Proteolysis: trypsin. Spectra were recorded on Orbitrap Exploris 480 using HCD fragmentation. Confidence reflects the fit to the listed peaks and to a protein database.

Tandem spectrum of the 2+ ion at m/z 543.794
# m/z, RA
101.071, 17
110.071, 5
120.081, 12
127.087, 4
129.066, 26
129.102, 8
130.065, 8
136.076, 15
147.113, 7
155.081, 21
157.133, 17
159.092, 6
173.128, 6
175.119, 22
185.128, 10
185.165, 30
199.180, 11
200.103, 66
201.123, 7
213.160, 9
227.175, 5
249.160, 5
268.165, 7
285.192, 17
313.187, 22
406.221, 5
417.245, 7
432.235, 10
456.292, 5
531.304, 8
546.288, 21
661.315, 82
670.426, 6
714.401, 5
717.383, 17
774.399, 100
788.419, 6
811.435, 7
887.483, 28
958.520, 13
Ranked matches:
  GAALIDELER (99%)
Molecular formula: C46H79N13O17
Calculated mass: 1085.5717 Da
Share of listed intensity explained: 68%
Bond coverage: 7 of 9
Species: Streptomyces albidoflavus
Neutral mass: 1085.573 Da
Order not shown by the fragments: G1-A2, L8-E9
Ion assignments:
175.119	y1
417.245	y3
546.288	y4
661.315	y5
774.399	y6
887.483	y7
958.520	y8
129.066	b2
200.103	b3
313.187	b4
101.071	a2
285.192	a4
157.133	internal-AL-CO
185.128	internal-AL
199.180	internal-LI-CO
227.175	internal-LI